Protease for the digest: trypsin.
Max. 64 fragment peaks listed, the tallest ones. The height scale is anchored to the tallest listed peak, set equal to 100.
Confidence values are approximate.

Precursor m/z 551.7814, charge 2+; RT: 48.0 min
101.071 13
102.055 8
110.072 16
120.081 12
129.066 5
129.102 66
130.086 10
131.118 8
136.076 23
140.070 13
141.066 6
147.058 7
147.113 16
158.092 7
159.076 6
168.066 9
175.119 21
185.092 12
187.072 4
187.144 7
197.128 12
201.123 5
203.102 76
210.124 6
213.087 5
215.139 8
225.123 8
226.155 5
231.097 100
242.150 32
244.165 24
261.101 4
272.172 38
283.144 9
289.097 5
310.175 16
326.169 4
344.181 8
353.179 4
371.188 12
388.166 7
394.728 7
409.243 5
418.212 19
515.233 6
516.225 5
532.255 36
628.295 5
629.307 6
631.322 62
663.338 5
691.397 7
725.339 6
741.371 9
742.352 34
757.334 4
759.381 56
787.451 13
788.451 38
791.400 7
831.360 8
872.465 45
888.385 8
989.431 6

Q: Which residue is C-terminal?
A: Lysine, K.

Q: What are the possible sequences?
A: TEIQVNC[Propionamide]PK
Est. probability: 90%

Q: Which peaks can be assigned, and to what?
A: 231.097 -> b2 | 203.102 -> a2 | 129.102 -> y1-H2O | 631.322 -> y5 | 759.381 -> y6 | 872.465 -> y7 | 532.255 -> y4 | 742.352 -> y6-NH3 | 242.150 -> int(IQ) | 244.165 -> y2 | 418.212 -> y3 | 147.113 -> y1 | 101.071 -> Imm-Q | 130.086 -> y1-NH3 | 102.055 -> Imm-E | 344.181 -> b3 | 388.166 -> int(VNC[Propionamide]) | 515.233 -> y4-NH3 | 516.225 -> int(QVNC[Propionamide]) | 226.155 -> y2-H2O | 289.097 -> int(NC[Propionamide]) | 213.087 -> b2-H2O | 261.101 -> int(NC[Propionamide]-CO) | 326.169 -> b3-H2O